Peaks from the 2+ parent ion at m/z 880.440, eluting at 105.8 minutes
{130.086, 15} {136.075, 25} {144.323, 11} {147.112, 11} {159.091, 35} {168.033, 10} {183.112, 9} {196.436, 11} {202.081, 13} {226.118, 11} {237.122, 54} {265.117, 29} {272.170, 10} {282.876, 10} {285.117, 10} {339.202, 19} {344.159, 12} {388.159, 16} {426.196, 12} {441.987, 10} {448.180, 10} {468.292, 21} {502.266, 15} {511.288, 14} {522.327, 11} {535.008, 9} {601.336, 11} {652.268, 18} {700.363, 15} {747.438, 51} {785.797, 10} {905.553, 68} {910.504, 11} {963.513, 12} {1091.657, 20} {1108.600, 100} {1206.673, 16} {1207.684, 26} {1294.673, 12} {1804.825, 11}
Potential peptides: {"TYSNWPTYPQLYVK": "99%"}
Elemental formula: C85H118N18O23 | Backbone bonds with an ion: 7 of 13 | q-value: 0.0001 | Protein: Glutaredoxin 3 (GLRX3, A0A671W679) | Organism: Sparus aurata | Order not fixed by the main ion series: T1-Y2, S3-N4, P6-T7, P9-Q10, L11-V13
Annotation: y1 at 147.112, y4 at 522.327, y6 at 747.438, y7 at 910.504, y9 at 1108.600, y10 at 1294.673, b2 at 265.117, b5 at 652.268, y1-NH3 at 130.086, b4-H2O at 448.180, a2 at 237.122, SN internal at 202.081, PQ internal at 226.118, PQL internal at 339.202, SNW internal at 388.159, YPQL internal at 502.266, PQLYV internal at 601.336, PTYPQL internal at 700.363, imm(Y) at 136.075, imm(W) at 159.091

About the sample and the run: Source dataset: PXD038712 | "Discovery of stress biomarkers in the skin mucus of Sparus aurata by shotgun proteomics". Species of origin: Sparus aurata. Conditions of this sample: material: skin mucus; treatment: hypoxia. Proteins were cut into peptides with trypsin. Mass spectrometer: Q Exactive.